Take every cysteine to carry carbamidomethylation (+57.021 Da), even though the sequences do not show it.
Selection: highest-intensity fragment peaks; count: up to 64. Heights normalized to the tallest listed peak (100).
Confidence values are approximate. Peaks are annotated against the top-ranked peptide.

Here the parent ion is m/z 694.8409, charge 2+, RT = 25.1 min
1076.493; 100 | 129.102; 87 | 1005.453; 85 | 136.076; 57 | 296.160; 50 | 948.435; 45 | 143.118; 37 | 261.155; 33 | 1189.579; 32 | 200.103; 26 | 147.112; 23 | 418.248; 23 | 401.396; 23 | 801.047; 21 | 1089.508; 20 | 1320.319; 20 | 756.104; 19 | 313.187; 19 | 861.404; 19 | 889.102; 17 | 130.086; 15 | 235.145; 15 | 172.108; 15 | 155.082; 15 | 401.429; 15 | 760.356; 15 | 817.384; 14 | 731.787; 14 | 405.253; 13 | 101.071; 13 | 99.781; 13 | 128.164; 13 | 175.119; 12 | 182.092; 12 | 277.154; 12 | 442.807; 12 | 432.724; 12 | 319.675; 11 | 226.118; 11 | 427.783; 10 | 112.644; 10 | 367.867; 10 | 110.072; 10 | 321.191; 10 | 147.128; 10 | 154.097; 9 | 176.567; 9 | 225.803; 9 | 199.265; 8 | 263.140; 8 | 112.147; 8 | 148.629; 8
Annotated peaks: 175.12 [y1]; 760.36 [y7]; 861.40 [y8]; 948.44 [y9]; 1005.45 [y10]; 1076.49 [y11]; 1189.58 [y12]; 200.10 [b2]; 313.19 [b3]; 182.09 [b2-H2O]; 296.16 [b3-NH3]; 101.07 [a1]; 172.11 [a2]
What it could be:
- QALAGSTAENAAER (very high)
Modifications: none | Chemical formula: C55H93N19O23 | Monoisotopic mass: 1387.6692 Da | Explained intensity: 39% | Backbone bonds with an ion: 7 of 13 | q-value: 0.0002 | Source protein: Smp_127450 (A0A3Q0KL86) | Position in protein: 1045-1058 | Organism: Schistosoma mansoni | Observed mass: 1387.667 Da

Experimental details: The sample analysed here came from Schistosoma mansoni. Recorded for this sample: material: esophageal fragment; time: adult, 45 days after mouse infection. enzyme=trypsin.